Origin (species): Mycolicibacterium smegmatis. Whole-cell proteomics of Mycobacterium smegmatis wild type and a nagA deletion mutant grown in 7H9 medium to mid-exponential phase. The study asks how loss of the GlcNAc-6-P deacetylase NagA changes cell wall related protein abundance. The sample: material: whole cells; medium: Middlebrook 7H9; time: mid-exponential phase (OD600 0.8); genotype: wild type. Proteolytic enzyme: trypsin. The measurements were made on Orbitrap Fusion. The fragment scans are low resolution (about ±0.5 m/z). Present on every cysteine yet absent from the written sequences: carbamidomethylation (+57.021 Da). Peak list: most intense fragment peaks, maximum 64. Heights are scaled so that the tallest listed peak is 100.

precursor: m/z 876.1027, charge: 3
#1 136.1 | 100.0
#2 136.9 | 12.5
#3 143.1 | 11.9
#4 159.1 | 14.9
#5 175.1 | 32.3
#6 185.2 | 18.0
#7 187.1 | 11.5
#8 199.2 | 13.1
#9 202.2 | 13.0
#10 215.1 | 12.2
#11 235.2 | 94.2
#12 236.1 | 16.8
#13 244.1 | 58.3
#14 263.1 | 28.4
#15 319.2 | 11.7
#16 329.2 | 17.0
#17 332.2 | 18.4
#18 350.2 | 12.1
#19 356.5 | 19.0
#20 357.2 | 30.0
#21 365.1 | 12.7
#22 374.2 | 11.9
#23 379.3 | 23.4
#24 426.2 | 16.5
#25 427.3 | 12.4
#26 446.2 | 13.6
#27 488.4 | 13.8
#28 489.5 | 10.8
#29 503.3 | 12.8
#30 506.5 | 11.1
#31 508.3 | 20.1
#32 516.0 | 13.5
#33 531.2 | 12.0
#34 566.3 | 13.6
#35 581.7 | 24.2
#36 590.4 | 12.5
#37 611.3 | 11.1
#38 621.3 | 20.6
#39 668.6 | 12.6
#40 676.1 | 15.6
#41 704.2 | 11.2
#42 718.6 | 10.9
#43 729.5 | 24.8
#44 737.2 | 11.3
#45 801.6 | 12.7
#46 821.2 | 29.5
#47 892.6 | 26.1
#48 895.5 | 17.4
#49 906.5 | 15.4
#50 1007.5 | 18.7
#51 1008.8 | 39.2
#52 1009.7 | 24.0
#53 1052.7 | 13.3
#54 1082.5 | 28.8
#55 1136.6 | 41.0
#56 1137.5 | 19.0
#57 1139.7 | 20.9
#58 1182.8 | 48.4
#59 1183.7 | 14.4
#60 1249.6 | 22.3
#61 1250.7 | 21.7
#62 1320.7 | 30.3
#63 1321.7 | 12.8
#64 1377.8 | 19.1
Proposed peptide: VYSNFGFGLLAHAIEDAAEIEFGR - secure, 99%
PTMs: none | Elemental formula: C121H176N30O36 | Calculated monoisotopic mass: 2625.2864 Da | Order taken from the database: V1-Y2, G6-F7, G8-A11, A17-E19, F22-G23
Peaks accounted for: 136.1 [imm. Y], 175.1 [y_1+], 215.1 [y_2-NH3+], 235.2 [a_2+], 263.1 [b_2+], 332.2 [b_3-H2O+], 350.2 [b_3+], 379.3 [y_3+], 446.2 [b_4-H2O+], 508.3 [y_4+], 611.3 [b_5+], 621.3 [y_5+], 729.5 [y_13++], 801.6 [b_15-H2O++], 892.6 [y_8+], 906.5 [y_17++], 1007.5 [y_9+], 1008.8 [y_19++], 1082.5 [y_20++], 1136.6 [y_10+], 1137.5 [y_10+ 13C], 1182.8 [y_22++], 1249.6 [y_11+], 1250.7 [y_11+ 13C], 1320.7 [y_12+], 1321.7 [y_12+ 13C], 1377.8 [b_13+]